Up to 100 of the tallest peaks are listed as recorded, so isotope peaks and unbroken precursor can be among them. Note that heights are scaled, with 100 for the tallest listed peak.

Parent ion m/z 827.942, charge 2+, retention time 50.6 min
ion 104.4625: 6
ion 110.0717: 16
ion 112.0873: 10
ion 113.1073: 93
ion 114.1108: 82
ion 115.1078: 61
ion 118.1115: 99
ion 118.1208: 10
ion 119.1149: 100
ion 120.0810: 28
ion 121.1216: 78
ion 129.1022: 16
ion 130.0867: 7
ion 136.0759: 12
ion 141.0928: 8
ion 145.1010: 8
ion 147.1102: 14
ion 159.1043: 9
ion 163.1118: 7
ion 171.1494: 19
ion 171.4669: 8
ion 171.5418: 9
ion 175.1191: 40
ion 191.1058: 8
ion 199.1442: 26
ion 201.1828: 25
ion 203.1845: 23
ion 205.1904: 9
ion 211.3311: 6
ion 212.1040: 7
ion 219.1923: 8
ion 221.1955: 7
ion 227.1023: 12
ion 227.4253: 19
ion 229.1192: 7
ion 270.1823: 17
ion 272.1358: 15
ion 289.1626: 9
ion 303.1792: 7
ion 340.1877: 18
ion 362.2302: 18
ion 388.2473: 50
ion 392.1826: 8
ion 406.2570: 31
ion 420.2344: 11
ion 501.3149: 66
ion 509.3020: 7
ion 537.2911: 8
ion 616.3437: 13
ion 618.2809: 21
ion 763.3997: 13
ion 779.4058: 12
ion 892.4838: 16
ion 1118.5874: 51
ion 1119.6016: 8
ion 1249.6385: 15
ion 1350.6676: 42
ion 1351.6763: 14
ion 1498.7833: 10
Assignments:
175.12: y1 +R
289.16: y2 +N
501.31: y4 +LV
616.34: y5 +D
779.41: y6 +Y
892.48: y7 +L
1118.59: y9 +PE
1249.64: y10 +M
406.26: b1 +(+304.21)-T
763.40: b4 +MPE
272.14: y2-NH3
509.30: a2
340.19: internal PEL
392.18: internal LYD
618.28: internal PELYD
112.09: R-NH3 immonium
136.08: Y immonium
113.11: tag reporter
114.11: tag reporter
115.11: tag reporter
118.11: tag reporter
118.12: tag reporter
119.11: tag reporter
121.12: tag reporter
Best candidate: (+304.21)-TMPELYDLVNR 99%
Chemical formula: C66[13C]7H119N18[15N]O22S; Calculated monoisotopic mass: 1653.8703 Da; Cleavages seen: 8 of 10

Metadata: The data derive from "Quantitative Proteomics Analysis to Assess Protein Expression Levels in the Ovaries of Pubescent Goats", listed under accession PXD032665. Origin (species): Capra hircus. Recorded for this sample: strain: Anhui white goat; material: ovary; itraq mix: prepubertal and pubertal ovaries. The peptides result from digestion with trypsin. Data were collected on Q Exactive HF.